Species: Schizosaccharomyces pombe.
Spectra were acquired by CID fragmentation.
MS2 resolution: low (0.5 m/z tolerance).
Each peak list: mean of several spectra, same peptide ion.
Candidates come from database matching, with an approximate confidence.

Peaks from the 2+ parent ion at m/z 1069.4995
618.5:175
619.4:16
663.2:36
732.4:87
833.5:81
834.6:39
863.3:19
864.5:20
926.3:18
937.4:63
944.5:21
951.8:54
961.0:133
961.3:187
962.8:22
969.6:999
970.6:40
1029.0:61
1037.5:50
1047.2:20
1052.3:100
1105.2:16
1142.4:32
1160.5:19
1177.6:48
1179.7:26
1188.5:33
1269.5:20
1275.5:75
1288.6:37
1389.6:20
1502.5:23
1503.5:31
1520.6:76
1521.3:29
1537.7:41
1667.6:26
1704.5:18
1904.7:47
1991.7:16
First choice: SLPSSEM[Oxidation]DSNLQTNPSSISK
Estimated confidence: 99%
Molecular formula: C86H144N24O37S
Theoretical neutral mass: 2136.9845 Da
Species: Schizosaccharomyces pombe
Peaks accounted for: 618.5 [y6]; 732.4 [y7]; 833.5 [y8]; 961.3 [y9]; 1188.5 [y11]; 1275.5 [y12]; 1537.7 [y14]; 969.6 [y18^2]; 863.3 [b8]; 1177.6 [b11]; 1904.7 [b18]; 1991.7 [b19]; 944.5 [y9-NH3]; 1160.5 [b11-NH3]; 1288.6 [b12-NH3]; 1389.6 [b13-NH3]; 1502.5 [b14-H2O]; 1503.5 [b14-NH3]; 619.4 [y6 iso1]; 834.6 [y8 iso1]